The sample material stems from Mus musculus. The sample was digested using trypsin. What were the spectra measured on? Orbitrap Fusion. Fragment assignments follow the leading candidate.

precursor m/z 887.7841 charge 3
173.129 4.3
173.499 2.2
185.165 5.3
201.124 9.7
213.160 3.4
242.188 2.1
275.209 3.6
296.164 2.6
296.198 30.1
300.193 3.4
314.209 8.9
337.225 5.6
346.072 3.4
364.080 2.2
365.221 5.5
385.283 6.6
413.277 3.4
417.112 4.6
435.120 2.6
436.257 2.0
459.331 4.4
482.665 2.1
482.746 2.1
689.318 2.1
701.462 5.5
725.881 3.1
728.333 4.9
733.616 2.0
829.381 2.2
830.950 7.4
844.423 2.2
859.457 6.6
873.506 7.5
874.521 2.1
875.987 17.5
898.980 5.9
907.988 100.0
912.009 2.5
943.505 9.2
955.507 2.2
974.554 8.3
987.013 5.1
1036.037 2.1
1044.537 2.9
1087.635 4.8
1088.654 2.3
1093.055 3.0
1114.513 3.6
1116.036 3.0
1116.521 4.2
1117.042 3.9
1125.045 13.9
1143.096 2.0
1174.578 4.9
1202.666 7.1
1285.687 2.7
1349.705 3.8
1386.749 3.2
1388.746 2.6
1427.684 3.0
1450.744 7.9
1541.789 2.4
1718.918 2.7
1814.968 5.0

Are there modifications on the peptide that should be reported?
Yes. Modification(s): carboxymethylation on C5 and oxidation on M14.

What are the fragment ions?
- 275.209: y2 +KK
- 459.331: y4 +AL
- 701.462: y6 +LE
- 873.506: y8 +GD
- 974.554: y9 +T
- 1087.635: y10 +L
- 1202.666: y11 +D
- 1349.705: y12 +M(ox)
- 1450.744: y13 +T
- 725.881: y13(2+)
- 830.950: y15(2+) +PI
- 859.457: y16(2+) +G
- 1814.968: y17 +P
- 907.988: y17(2+)
- 943.505: y18(2+) +A
- 987.013: y19(2+) +S
- 1044.537: y20(2+) +D
- 1125.045: y21(2+) +C(cm)
- 1174.578: y22(2+) +V
- 201.124: b2 +LS
- 314.209: b3 +L
- 413.277: b4 +V
- 689.318: b6 +C(cm)D
- 1386.749: y13-CH4SO
- 875.987: y17-CH4SO(2+)
- 898.980: y17-H2O(2+)
- 1116.036: y21-H2O(2+)
- 1116.521: y21-NH3(2+)
- 296.198: b3-H2O
- 829.381: b8-H2O
- 173.129: a2
- 385.283: a4
- 185.165: internal LV-CO
- 213.160: internal LV
- 242.188: internal LK
- 300.193: internal SLV
- 346.072: internal C(cm)DS-H2O
- 364.080: internal C(cm)DS
- 365.221: internal PGPI
- 435.120: internal C(cm)DSA

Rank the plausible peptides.
LSLVC(cm)DSAPGPITM(ox)DLTGDLEALKK, 99%

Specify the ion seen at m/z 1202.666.
The peak at m/z 1202.666 is assigned to y11, which represents the last 11 residues (DLTGDLEALKK), charge 1+.

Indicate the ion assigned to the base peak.
The peak at m/z 907.988 is the ion y17(2+), which here means the last 17 residues (PGPITMDLTGDLEALKK), charge 2+.